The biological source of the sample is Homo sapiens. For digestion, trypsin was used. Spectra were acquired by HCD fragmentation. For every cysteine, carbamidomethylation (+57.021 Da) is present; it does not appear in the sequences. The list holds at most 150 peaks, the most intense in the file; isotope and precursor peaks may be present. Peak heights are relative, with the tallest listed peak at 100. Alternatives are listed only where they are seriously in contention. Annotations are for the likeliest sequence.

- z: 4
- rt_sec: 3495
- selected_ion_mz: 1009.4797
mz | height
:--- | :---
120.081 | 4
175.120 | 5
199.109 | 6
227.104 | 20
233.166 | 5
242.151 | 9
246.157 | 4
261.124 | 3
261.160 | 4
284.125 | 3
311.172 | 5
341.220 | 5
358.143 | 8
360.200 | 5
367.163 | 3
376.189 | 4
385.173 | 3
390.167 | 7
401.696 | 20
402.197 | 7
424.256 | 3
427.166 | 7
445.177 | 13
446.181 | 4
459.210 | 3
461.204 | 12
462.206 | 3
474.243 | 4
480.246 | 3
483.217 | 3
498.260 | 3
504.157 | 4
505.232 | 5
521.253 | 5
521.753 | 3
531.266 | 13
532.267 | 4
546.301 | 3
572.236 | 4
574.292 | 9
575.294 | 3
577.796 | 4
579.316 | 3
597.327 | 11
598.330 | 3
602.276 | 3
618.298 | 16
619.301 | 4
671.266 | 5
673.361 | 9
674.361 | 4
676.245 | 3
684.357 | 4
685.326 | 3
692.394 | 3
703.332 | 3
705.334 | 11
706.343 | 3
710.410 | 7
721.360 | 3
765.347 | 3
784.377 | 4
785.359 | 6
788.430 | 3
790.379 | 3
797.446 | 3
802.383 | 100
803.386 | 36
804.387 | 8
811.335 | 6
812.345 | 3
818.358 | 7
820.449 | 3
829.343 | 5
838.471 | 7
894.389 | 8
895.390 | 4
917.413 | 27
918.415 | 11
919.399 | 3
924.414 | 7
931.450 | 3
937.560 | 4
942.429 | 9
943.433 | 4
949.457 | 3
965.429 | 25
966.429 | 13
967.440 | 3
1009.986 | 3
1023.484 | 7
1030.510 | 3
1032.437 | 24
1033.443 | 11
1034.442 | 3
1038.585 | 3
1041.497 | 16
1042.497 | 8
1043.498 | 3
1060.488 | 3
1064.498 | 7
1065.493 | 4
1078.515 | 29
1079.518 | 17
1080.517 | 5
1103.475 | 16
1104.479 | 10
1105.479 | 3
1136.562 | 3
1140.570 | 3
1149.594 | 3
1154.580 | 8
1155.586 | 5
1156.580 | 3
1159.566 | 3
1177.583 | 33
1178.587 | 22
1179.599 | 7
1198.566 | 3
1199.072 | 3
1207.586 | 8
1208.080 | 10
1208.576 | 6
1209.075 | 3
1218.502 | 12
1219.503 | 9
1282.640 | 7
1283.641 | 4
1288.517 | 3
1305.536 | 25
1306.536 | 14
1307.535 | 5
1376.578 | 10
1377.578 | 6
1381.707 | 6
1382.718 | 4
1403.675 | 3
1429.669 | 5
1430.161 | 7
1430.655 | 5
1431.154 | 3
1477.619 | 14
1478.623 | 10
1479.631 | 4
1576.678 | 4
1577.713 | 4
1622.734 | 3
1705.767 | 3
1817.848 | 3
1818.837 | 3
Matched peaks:
y1+ +R: 175.120
y2+ +A: 246.157
y3+ +N: 360.200
y4+ +N: 474.243
y5+ +G: 531.266
y6+ +S: 618.298
y7+ +S: 705.334
y8+ +P: 802.383
y8++: 401.696
y9+ +D: 917.413
y9++: 459.210
y10+ +D: 1032.437
y11+ +A: 1103.475
y12+ +D: 1218.502
y13+ +S: 1305.536
y14+ +A: 1376.578
y15+ +T: 1477.619
y16+ +V: 1576.678
y18+ +IQ: 1817.848
y24++: 1207.586
y28++: 1429.669
b2+ +FL: 261.160
b3+ +D: 376.189
b4+ +E: 505.232
b6+ +PY: 765.347
b7+ +E: 894.389
b8+ +A: 965.429
b9+ +I: 1078.515
b10+ +V: 1177.583
b12+ +PE: 1403.675
y8-H2O+: 784.377
y8-NH3+: 785.359
y13-NH3+: 1288.517
y24-H2O++: 1198.566
b10-H2O+: 1159.566
a2+: 233.166
a10+: 1149.594
internal EP-CO: 199.109
internal EP: 227.104
internal IQ: 242.151
internal PY: 261.124
internal PEG: 284.125
internal VIQ: 341.220
internal PEM: 358.143
internal PEGT: 385.173
internal EPY: 390.167
internal PEMS: 445.177
internal PYEA: 461.204
internal PEGTL: 498.260
internal PYEAI: 574.292
internal PEGTLV: 597.327
internal PYEAIV: 673.361
imm(F): 120.081
y8++ iso1: 402.197
internal PEMS iso1: 446.181
internal PYEA iso1: 462.206
y5+ iso1: 532.267
internal PYEAI iso1: 575.294
internal PEGTLV iso1: 598.330
y6+ iso1: 619.301
internal PYEAIV iso1: 674.361
y7+ iso1: 706.343
y8+ iso1: 803.386
y8+ iso2: 804.387
b7+ iso1: 895.390
y9+ iso1: 918.415
b8+ iso1: 966.429
b8+ iso2: 967.440
y10+ iso1: 1033.443
y10+ iso2: 1034.442
b9+ iso1: 1079.518
b9+ iso2: 1080.517
y11+ iso1: 1104.479
y11+ iso2: 1105.479
b10+ iso1: 1178.587
b10+ iso2: 1179.599
y24-H2O++ iso1: 1199.072
y24++ iso1: 1208.080
y24++ iso2: 1208.576
y24++ iso3: 1209.075
y12+ iso1: 1219.503
y13+ iso1: 1306.536
y13+ iso2: 1307.535
y14+ iso1: 1377.578
y28++ iso1: 1430.161
y28++ iso2: 1430.655
y28++ iso3: 1431.154
y15+ iso1: 1478.623
y15+ iso2: 1479.631
y18+ iso1: 1818.837
Best match: FLDEPYEAIVPEMSPEGTLVIQVTASDADDPSSGNNAR
Chance of being right: 99%
Modifications: none
Molecular formula: C173H268N44O65S
Theoretical neutral mass: 4033.8739 Da
Mass error: +3.9 ppm
Intensity explained: 76%
Precursor neutral mass: 4033.890 Da
Order not shown by the fragments: F1-L2, P5-Y6, P11-E12, M13-S14, P15-V20, I21-Q22